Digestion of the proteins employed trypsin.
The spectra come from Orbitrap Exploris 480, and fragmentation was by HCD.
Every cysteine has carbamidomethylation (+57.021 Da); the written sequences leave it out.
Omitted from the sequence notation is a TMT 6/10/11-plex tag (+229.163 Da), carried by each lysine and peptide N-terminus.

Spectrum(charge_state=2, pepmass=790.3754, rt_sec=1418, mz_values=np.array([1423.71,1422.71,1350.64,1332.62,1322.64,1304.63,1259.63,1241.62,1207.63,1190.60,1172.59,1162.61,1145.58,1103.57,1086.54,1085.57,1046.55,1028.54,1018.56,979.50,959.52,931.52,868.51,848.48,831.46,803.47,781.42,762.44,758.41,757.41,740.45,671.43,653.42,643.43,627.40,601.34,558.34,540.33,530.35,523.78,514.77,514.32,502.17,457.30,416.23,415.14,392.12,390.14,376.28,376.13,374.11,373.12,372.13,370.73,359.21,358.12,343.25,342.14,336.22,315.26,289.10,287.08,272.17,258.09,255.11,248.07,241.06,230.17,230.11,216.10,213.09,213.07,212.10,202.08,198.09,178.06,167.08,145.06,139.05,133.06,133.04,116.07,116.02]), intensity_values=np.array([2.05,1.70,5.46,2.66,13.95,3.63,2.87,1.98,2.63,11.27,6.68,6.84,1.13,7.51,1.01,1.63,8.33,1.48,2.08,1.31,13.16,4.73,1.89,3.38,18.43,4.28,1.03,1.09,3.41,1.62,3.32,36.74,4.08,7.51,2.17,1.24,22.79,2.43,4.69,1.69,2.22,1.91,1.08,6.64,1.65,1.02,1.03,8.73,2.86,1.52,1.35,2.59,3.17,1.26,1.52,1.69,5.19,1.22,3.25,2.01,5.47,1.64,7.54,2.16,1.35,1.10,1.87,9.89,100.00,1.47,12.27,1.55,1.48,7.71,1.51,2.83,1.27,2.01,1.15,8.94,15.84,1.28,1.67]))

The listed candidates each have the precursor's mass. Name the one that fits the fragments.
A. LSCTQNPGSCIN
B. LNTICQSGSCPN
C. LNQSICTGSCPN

LNTICQSGSCPN, option B. Matched ions (b and y): 2 for A, 13 for B and 9 for C.

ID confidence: 0.99
Peak identities: y1 at 133.06 | y2 at 230.11 | y3 at 390.14 | b1 at 343.25 | b2 at 457.30 | b3 at 558.34 | b4 at 671.43 | b5 at 831.46 | b6 at 959.52 | b7 at 1046.55 | b8 at 1103.57 | b9 at 1190.60 | b10 at 1350.64 | y2-H2O at 212.10 | y2-NH3 at 213.09 | y3-H2O at 372.13 | y3-NH3 at 373.12 | b3-H2O at 540.33 | b4-H2O at 653.42 | b7-H2O at 1028.54 | b8-H2O at 1085.57 | b8-NH3 at 1086.54 | b9-H2O at 1172.59 | b10-H2O at 1332.62 | a1 at 315.26 | a3 at 530.35 | a4 at 643.43 | a5 at 803.47 | a6 at 931.52 | a7 at 1018.56 | a9 at 1162.61 | a10 at 1322.64 | int. SG at 145.06 | int. NT-H2O at 198.09 | int. NT at 216.10 | int. SC at 248.07 | int. CP at 258.09 | int. CQ at 289.10 | int. CQS-H2O at 358.12 | int. CQS at 376.13 | int. SGSC at 392.12 | immonium C(cam) at 133.04 | cleaved tag at 230.17